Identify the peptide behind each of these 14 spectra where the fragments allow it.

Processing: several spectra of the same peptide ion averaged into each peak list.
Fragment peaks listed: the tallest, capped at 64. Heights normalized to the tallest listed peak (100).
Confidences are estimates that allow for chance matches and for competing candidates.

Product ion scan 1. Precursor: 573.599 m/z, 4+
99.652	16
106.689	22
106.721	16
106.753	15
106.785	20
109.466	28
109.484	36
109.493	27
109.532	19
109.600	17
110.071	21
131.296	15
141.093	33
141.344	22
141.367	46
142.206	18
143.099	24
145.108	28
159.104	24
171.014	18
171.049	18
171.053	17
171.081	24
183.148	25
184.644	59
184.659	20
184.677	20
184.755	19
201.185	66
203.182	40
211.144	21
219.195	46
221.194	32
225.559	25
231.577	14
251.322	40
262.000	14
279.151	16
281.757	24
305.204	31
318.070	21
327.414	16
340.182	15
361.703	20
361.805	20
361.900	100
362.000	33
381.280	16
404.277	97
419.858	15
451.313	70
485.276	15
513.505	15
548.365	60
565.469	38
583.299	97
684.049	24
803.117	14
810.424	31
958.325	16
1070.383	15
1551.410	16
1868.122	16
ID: [+304.2054]-YDLNTIISSK[+304.2054]PK[+304.2054]
Assignment confidence: 90%
Modifications: an iTRAQ 8-plex tag on the N-terminus, an iTRAQ 8-plex tag on K10 and an iTRAQ 8-plex tag on K12; Calculated mass: 2290.3665 Da; From protein: Oxygen-evolving enhancer protein 3-1, chloroplastic (PSBQ1, Q9XFT3); Protein's organism: Arabidopsis thaliana
What each peak is: {"451.313": "y1", "548.365": "y2", "583.299": "b2", "810.424": "b4"}

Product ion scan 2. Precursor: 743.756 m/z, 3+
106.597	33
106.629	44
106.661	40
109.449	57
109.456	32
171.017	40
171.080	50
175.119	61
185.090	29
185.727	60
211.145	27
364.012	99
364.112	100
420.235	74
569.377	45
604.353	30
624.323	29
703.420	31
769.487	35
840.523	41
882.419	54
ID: [+304.2054]-N[+0.9840]GFSGNLPPSIASLAPILR
Assignment confidence: 90%
Modifications: an iTRAQ 8-plex tag on the N-terminus and deamidation on N1; Calculated mass: 2228.2472 Da
What each peak is: {"175.119": "y1", "420.235": "b1", "569.377": "y5", "624.323": "b3", "769.487": "y7", "840.523": "y8", "882.419": "b6"}

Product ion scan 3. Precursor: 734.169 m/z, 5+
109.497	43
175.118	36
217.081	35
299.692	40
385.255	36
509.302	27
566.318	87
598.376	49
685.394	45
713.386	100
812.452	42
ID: [+304.2054]-GFGFVTMSSVSEVEAAAQQFNGYELDGRPLR
Assignment confidence: 60%
Other contenders: anything else 40%
What each peak is: {"175.118": "y1", "217.081": "SE internal", "299.692": "y5++", "385.255": "y3", "509.302": "b2", "566.318": "b3", "598.376": "y5", "685.394": "a4", "713.386": "b4", "812.452": "b5"}

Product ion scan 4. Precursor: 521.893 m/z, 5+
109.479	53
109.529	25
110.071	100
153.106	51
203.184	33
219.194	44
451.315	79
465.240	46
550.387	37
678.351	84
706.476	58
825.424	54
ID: [+304.2054]-C[+57.0215]GVGFIANLDNIPSHGVVK[+304.2054]
Assignment confidence: 90%
Modifications: an iTRAQ 8-plex tag on the N-terminus, carbamidomethylation on C1 and an iTRAQ 8-plex tag on K19; Calculated mass: 2604.4308 Da; From protein: Ferredoxin-dependent glutamate synthase 1, chloroplastic/mitochondrial (GLU1, Q9ZNZ7); Protein's organism: Arabidopsis thaliana
What each peak is: {"110.071": "Imm-H", "451.315": "y1", "465.240": "b1", "550.387": "y2", "678.351": "b4", "706.476": "y4", "825.424": "b5"}

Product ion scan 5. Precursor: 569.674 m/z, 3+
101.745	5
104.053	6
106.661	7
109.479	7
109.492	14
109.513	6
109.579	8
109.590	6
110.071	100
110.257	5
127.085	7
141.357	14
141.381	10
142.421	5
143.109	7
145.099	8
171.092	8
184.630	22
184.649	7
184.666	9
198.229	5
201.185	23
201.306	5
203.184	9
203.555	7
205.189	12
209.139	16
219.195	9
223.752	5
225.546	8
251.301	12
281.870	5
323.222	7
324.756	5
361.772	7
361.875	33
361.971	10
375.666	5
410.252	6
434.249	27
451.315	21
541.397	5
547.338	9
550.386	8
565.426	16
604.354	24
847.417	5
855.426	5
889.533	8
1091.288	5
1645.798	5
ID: [+304.2054]-ELGITAMHVK[+304.2054]
Assignment confidence: 99%
Modifications: an iTRAQ 8-plex tag on the N-terminus and an iTRAQ 8-plex tag on K10; Calculated mass: 1706.0010 Da
What each peak is: {"104.053": "Imm-M", "110.071": "Imm-H", "434.249": "b1", "451.315": "y1", "547.338": "b2", "550.386": "y2", "604.354": "b3", "889.533": "b6"}

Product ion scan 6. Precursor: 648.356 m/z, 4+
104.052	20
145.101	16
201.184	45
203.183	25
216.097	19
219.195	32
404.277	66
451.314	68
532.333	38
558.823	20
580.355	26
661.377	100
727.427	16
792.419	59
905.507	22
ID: [+304.2054]-VQEMIGTVNTSGALSAFEK[+304.2054]
Assignment confidence: 90%
Modifications: an iTRAQ 8-plex tag on the N-terminus and an iTRAQ 8-plex tag on K19; Calculated mass: 2589.3934 Da; From protein: Membrane-associated protein VIPP1, chloroplastic (VIPP1, O80796); Protein's organism: Arabidopsis thaliana
What each peak is: {"104.052": "Imm-M", "216.097": "NT internal", "404.277": "b1", "451.314": "y1", "532.333": "b2", "580.355": "y2", "661.377": "b3", "727.427": "y3", "792.419": "b4", "905.507": "b5"}

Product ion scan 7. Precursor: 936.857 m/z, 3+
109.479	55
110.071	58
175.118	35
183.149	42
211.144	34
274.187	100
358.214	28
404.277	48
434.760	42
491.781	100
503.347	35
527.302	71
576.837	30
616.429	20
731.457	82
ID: [+304.2054]-VVIDHNAVPIFVQLLASPSDDVR
Assignment confidence: 90%
Modifications: an iTRAQ 8-plex tag on the N-terminus; Calculated mass: 2807.5488 Da; From protein: Importin subunit alpha-1 (IMPA1, Q96321); Protein's organism: Arabidopsis thaliana
What each peak is: {"110.071": "Imm-H", "175.118": "y1", "183.149": "PI-CO internal", "211.144": "PI internal", "274.187": "y2", "358.214": "PIF internal", "404.277": "b1", "434.760": "b5++", "491.781": "b6++", "503.347": "b2", "527.302": "b7++", "576.837": "b8++", "616.429": "b3", "731.457": "b4"}

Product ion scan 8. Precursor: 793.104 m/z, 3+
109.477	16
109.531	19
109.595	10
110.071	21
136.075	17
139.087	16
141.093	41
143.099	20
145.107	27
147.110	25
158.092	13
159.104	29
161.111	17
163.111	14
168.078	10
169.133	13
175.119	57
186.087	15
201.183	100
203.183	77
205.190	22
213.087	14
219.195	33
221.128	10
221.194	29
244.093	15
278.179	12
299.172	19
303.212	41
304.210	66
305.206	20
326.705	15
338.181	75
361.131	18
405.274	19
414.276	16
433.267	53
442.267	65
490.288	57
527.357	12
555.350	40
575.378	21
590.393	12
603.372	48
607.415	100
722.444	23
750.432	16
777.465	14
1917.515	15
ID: [+304.2054]-QGLFTSDQDLFVDK[+304.2054]R
Assignment confidence: 99%
Modifications: an iTRAQ 8-plex tag on the N-terminus and an iTRAQ 8-plex tag on K14; Calculated mass: 2376.2899 Da; From protein: Peroxidase 12 (PER12, Q96520); Protein's organism: Arabidopsis thaliana
What each peak is: {"158.092": "y1-NH3", "175.119": "y1", "304.210": "y2++", "305.206": "intact tag", "405.274": "a1", "433.267": "b1", "490.288": "b2", "575.378": "a3", "590.393": "y2-NH3", "603.372": "b3", "607.415": "y2", "722.444": "y3", "750.432": "b4"}

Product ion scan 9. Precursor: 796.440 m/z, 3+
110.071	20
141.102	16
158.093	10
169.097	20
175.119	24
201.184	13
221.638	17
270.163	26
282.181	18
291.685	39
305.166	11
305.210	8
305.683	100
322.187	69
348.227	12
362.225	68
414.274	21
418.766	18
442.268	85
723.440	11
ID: [+304.2054]-HPALLLVDGVSSIC[+57.0215]ALDFR
Assignment confidence: 90%
Modifications: an iTRAQ 8-plex tag on the N-terminus and carbamidomethylation on C14; Calculated mass: 2386.2986 Da; From protein: Serine--glyoxylate aminotransferase (AGT1, Q56YA5); Protein's organism: Arabidopsis thaliana
What each peak is: {"110.071": "Imm-H", "141.102": "PA-CO internal", "158.093": "y1-NH3", "169.097": "PA internal", "175.119": "y1", "221.638": "b1++", "270.163": "b2++", "282.181": "PAL internal", "305.210": "intact tag", "305.683": "b3++", "322.187": "y2", "362.225": "b4++", "414.274": "a1", "418.766": "b5++", "442.268": "b1", "723.440": "b4"}

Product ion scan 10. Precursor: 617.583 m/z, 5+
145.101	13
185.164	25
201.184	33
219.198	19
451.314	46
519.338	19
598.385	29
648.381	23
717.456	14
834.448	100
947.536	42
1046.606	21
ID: [+304.2054]-TLEADIVIVGVGAK[+304.2054]PLTSLFK[+304.2054]
Assignment confidence: 90%
Modifications: an iTRAQ 8-plex tag on the N-terminus, an iTRAQ 8-plex tag on K14 and an iTRAQ 8-plex tag on K21; Calculated mass: 3082.8774 Da; From protein: Monodehydroascorbate reductase 1, peroxisomal (MDAR1, Q9LFA3); Protein's organism: Arabidopsis thaliana
What each peak is: {"451.314": "y1", "519.338": "b2", "598.385": "y2", "648.381": "b3", "834.448": "b5", "947.536": "b6", "1046.606": "b7"}

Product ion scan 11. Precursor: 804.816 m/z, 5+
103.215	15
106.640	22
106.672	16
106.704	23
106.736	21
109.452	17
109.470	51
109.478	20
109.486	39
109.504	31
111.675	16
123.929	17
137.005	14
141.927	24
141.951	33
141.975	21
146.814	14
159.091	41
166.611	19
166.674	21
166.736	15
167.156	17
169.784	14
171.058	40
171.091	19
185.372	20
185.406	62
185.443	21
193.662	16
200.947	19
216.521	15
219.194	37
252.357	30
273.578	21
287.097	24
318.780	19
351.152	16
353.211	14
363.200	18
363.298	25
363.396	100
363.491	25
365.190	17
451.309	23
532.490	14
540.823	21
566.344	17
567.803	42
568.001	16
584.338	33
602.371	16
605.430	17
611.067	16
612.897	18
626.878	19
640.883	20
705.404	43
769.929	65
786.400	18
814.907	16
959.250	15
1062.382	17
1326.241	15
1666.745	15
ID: [+304.2054]-K[+304.2054]VEDSIEEAIQWLDGNQLGEADEFEDK[+304.2054]
Assignment confidence: 90%
Modifications: an iTRAQ 8-plex tag on the N-terminus, an iTRAQ 8-plex tag on K1 and an iTRAQ 8-plex tag on K27; Calculated mass: 4019.0416 Da; From protein: Heat shock 70 kDa protein 2 (HSP70-2, P22954); Protein's organism: Arabidopsis thaliana
What each peak is: {"159.091": "Imm-W", "451.309": "y1", "540.823": "b4++", "566.344": "y2", "584.338": "b5++", "640.883": "b6++", "705.404": "b7++", "769.929": "b8++"}

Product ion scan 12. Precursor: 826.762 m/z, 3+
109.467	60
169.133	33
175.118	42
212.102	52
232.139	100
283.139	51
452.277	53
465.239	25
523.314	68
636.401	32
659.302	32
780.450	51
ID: [+304.2054]-FALSGIGAVGC[+57.0215]SPNALAGSPDGR
Assignment confidence: 90%
Modifications: an iTRAQ 8-plex tag on the N-terminus and carbamidomethylation on C11; Calculated mass: 2477.2640 Da; From protein: GDSL esterase/lipase At1g29670 (At1g29670, Q9C7N4); Protein's organism: Arabidopsis thaliana
What each peak is: {"175.118": "y1", "212.102": "PN internal", "232.139": "y2", "283.139": "PNA internal", "452.277": "b1", "523.314": "b2", "636.401": "b3", "659.302": "y7", "780.450": "b5"}

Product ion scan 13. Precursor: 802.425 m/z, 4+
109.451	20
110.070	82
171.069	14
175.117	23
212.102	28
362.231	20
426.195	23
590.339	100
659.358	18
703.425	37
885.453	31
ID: [+304.2054]-GLDIPNVDLVIHYELPNDPETFVHR
Assignment confidence: 90%
Modifications: an iTRAQ 8-plex tag on the N-terminus; Calculated mass: 3205.6715 Da; From protein: DEAD-box ATP-dependent RNA helicase 3, chloroplastic (RH3, Q8L7S8); Protein's organism: Arabidopsis thaliana
What each peak is: {"110.070": "Imm-H", "175.117": "y1", "212.102": "PN internal", "362.231": "b1", "426.195": "PNVD internal", "590.339": "b3", "659.358": "y5", "703.425": "b4", "885.453": "y7"}

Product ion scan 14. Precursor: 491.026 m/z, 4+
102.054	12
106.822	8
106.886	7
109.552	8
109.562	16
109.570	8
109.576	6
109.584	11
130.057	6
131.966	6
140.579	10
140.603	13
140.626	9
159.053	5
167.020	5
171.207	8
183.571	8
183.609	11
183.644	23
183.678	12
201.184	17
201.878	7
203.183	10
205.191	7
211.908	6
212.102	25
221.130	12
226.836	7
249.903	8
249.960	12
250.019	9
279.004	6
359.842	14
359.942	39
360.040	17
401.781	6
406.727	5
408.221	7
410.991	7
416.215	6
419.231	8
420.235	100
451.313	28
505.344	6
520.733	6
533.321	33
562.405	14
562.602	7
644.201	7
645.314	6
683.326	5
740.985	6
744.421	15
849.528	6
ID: [+304.2054]-DIPNLTFEEFK[+304.2054]
Assignment confidence: 90%
Modifications: an iTRAQ 8-plex tag on the N-terminus and an iTRAQ 8-plex tag on K11; Calculated mass: 1960.0767 Da; From protein: Presequence protease 1, chloroplastic/mitochondrial (PREP1, Q9LJL3); Protein's organism: Arabidopsis thaliana
What each peak is: {"102.054": "Imm-E", "420.235": "b1", "451.313": "y1", "505.344": "a2", "533.321": "b2", "744.421": "b4"}

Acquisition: Material from Arabidopsis thaliana was analysed. Precursor fragmentation: HCD.